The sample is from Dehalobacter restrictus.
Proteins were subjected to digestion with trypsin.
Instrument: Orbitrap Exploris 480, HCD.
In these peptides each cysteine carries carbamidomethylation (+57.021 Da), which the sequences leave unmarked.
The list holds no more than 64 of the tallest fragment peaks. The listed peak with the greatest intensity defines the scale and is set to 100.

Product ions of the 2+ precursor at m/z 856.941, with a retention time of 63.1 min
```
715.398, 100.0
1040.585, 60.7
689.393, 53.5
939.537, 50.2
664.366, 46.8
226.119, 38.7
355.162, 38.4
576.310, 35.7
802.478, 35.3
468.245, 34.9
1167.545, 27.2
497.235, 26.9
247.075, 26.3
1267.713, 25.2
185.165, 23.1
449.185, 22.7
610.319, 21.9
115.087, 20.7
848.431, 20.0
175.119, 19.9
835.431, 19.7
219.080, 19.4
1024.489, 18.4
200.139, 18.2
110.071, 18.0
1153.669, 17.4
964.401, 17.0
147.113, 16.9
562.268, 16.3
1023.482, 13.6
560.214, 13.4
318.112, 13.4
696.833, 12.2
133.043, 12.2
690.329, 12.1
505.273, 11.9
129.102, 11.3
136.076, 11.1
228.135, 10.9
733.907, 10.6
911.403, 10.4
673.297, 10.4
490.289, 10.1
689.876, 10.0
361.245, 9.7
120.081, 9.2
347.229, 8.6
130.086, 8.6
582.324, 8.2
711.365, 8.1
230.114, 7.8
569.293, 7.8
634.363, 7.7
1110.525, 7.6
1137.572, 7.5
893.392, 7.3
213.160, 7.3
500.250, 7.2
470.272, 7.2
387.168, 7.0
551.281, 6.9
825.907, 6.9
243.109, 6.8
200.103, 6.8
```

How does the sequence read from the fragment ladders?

Precursor neutral mass is 1711.867 Da (m/z 856.941, charge state 2+).

y ladder as read from the C-terminus, with water plus a proton (19.018) as the base:
y1 175.119: +156.101 = R
y(n) 505.273: +330.154 = an unread stretch
y(n) 576.310: +71.037 = A
y(n) 689.393: +113.083 = L/I
y(n) 802.478: +113.085 = L/I
y(n) 939.537: +137.059 = H
y(n) 1040.585: +101.048 = T
y(n) 1153.669: +113.084 = L/I
y(n) 1267.713: +114.044 = N
Spacing between the final y ion and MH+: 445.16 = an unread stretch

b ions in order from the N-terminus, measured from a proton (1.007):
b2 247.075: +246.068 = a gap that could be D + M
b3 318.112: +71.037 = A
b5 560.214: +242.102 = a gap that could be N + Q
b6 673.297: +113.083 = L/I
b8 911.403: +238.106 = a gap that could be H + T
b9 1024.489: +113.086 = L/I
b10 1137.572: +113.083 = L/I

Across the two ladders, b 318.112 to the complement of y 1267.713: 128.06 = Q

So far the sequence reads [246.068 Da]AQNLTHLLA[330.154 Da]R, with masses in place of the unread parts. Read L as L or I.

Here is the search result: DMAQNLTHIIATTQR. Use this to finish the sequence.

246.068 Da is DM, whose residues add up to 246.067.
330.154 Da is TTQ, whose residues add up to 330.154.
The whole peptide comes to 1711.868 Da, against 1711.867 measured.

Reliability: very strong, 99%
Peak identities:
ion	m/z
H immonium	110.071
y1	175.119
internal AQ	200.103
internal NL-28	200.139
a2	219.080
internal NL	228.135
internal TQ	230.114
internal QN	243.109
b2	247.075
b3	318.112
y8^2	470.272
y4	505.273
b5	560.214
b10^2	569.293
y5	576.310
y11^2	634.363
b6	673.297
y6	689.393
y12-17^2	689.876
y13^2	733.907
y7	802.478
precursor-17^2	848.431
b8-18	893.392
b8	911.403
y8	939.537
b9	1024.489
y9	1040.585
b10	1137.572
y10	1153.669
y11	1267.713